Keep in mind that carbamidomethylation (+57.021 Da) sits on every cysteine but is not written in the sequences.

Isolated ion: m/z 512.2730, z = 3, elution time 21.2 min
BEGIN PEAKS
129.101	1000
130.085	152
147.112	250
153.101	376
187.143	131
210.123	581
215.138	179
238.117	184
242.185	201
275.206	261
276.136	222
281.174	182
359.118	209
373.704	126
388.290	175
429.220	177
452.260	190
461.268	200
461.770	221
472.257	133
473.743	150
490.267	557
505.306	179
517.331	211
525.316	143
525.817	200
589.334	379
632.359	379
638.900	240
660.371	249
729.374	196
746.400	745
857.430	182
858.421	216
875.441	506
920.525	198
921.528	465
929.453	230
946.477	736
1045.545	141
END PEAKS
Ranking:
* M[Oxidation]KTLVAENDELKK (confidence 99%)
Molecular formula: C65H115N17O23S
Precursor error: -6.6 ppm
Explained intensity: 71%
Bond coverage: 10 of 12
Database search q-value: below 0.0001
Source protein: Chromosome partitioning protein ParA (Fjoh_4571, A5FB50)
Location: 114-126
Species: Flavobacterium johnsoniae
Observed mass: 1533.797 Da
Identified fragments: 129.101 y1-H2O | 746.400 y6 | 946.477 y8 | 490.267 b4 | 875.441 y7 | 589.334 b5 | 632.359 y5 | 275.206 y2 | 147.112 y1 | 660.371 b6 | 929.453 y8-NH3 | 276.136 b2 | 858.421 y7-NH3 | 517.331 y4 | 359.118 internal END | 242.185 internal LK | 729.374 y6-NH3 | 857.430 y7-H2O | 215.138 internal TL | 429.220 y7-H2O 2+ | 388.290 y3 | 130.085 y1-NH3 | 473.743 y8 2+ | 1045.545 y9 | 472.257 b4-H2O | 187.143 internal TL-CO | 373.704 y6 2+

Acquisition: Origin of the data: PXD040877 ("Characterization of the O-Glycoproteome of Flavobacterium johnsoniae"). The specimen is from Flavobacterium johnsoniae UW101. Experimental condition: strain: UW101; material: soluble fraction; extract: SDS-PAGE gel bands, trypsin digest. For digestion, trypsin was used. Spectrometer: Orbitrap Fusion Lumos.